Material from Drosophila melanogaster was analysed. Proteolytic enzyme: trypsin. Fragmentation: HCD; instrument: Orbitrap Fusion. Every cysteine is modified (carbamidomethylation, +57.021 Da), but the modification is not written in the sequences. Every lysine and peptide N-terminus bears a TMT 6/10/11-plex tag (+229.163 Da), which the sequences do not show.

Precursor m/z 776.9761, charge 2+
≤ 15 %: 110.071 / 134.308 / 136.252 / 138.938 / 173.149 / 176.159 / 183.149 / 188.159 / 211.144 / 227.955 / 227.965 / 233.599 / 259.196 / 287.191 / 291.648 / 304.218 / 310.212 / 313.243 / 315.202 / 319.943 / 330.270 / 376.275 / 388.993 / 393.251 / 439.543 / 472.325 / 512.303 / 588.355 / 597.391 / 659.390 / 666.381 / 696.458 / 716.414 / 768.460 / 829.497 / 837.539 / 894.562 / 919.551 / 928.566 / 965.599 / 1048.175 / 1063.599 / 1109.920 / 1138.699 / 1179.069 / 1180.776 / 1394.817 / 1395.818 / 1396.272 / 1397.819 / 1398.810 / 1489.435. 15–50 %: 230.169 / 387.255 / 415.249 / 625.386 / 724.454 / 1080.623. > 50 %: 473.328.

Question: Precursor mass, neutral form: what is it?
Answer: The m/z less the proton mass (1.00728), all multiplied by 2, is 1551.938 Da.

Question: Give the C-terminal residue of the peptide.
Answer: K = lysine.

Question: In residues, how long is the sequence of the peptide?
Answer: Its length is 11 residues.

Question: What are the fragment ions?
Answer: 376.275 -> y1 | 473.328 -> y2 | 588.355 -> y3 | 659.390 -> y4 | 716.414 -> y5 | 829.497 -> y6 | 928.566 -> y7 | 1138.699 -> y9 | 287.191 -> b1 | 415.249 -> b2 | 512.303 -> b3 | 625.386 -> b4 | 724.454 -> b5 | 837.539 -> b6 | 894.562 -> b7 | 965.599 -> b8 | 1080.623 -> b9 | 1063.599 -> b9-17 | 259.196 -> a1 | 387.255 -> a2 | 597.391 -> a4 | 696.458 -> a5 | 768.460 -> p-17^2 | 183.149 -> int PI-28 | 211.144 -> int PI | 310.212 -> int PIV | 230.169 -> whole tag

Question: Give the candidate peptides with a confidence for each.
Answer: GQPIVLGADPK
Assignment confidence: near certain

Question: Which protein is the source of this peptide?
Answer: Actin-interacting protein 1 (flr, Q9VU68), residues 24 to 34 (not unique: other genes encoding it, 1).

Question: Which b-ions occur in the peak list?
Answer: b1, b2, b3, b4, b5, b6, b7, b8 and b9.

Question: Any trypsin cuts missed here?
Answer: None.

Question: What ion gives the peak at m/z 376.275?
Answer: The peak at m/z 376.275 is the ion y1, which here means the last residue (K), charge 1+.